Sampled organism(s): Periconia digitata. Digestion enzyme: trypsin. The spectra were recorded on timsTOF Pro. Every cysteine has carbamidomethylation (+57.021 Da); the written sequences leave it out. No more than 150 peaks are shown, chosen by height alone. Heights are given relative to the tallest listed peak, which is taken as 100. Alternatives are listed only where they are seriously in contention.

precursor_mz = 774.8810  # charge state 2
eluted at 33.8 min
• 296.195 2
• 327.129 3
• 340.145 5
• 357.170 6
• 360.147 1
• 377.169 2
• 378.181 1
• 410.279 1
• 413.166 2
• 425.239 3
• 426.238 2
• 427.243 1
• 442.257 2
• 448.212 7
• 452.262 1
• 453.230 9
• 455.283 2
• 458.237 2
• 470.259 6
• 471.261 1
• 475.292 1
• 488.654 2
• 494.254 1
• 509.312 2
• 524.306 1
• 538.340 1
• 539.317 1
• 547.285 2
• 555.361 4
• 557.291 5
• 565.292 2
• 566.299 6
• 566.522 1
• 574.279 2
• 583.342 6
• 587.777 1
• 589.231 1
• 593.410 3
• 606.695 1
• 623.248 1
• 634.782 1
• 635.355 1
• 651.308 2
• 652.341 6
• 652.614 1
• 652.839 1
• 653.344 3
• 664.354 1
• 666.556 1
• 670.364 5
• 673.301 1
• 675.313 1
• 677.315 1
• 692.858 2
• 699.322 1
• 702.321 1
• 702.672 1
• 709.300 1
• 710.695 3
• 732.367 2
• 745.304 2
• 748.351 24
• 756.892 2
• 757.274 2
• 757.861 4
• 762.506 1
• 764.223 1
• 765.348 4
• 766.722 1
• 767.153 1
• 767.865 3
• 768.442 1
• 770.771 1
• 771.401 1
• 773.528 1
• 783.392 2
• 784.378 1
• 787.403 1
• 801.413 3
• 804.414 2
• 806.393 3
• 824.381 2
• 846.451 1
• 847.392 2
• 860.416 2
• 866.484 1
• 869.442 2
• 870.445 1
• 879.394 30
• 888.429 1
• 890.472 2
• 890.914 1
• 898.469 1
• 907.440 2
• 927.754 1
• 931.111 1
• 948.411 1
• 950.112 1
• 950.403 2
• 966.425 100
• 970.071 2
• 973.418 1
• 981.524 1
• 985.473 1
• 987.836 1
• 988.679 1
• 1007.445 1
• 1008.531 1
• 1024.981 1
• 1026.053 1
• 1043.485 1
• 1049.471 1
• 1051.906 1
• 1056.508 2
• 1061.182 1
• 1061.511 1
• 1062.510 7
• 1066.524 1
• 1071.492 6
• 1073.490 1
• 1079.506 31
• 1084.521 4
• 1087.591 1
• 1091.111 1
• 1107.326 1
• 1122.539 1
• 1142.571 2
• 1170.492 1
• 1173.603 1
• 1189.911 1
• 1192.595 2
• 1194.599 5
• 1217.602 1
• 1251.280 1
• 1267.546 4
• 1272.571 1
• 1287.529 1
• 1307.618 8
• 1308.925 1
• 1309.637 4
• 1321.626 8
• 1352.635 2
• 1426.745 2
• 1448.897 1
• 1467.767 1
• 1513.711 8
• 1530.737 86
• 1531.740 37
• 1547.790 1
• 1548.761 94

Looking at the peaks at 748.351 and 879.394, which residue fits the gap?
The spacing comes out at 131.043. That corresponds to methionine (M), residue mass 131.040.

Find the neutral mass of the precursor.
1547.747 Da, where the mass equals 2 times (m/z − 1.00728).

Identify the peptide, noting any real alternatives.
QLDLLSMSNVASDR
How sure: near certain

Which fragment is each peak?
448.212: y4
547.285: y5 +V
748.351: y7 +SN
879.394: y8 +M
966.425: y9 +S
1079.506: y10 +L
1192.595: y11 +L
1307.618: y12 +D
357.170: b3 +QLD
470.259: b4 +L
583.342: b5 +L
670.364: b6 +S
801.413: b7 +M
360.147: y3-NH3
948.411: y9-H2O
1061.511: y10-H2O
340.145: b3-NH3
453.230: b4-NH3
783.392: b7-H2O
784.378: b7-NH3
985.473: b9-NH3
1084.521: b10-NH3
1548.761: precursor
455.283: int LDLL
471.261: b4 iso1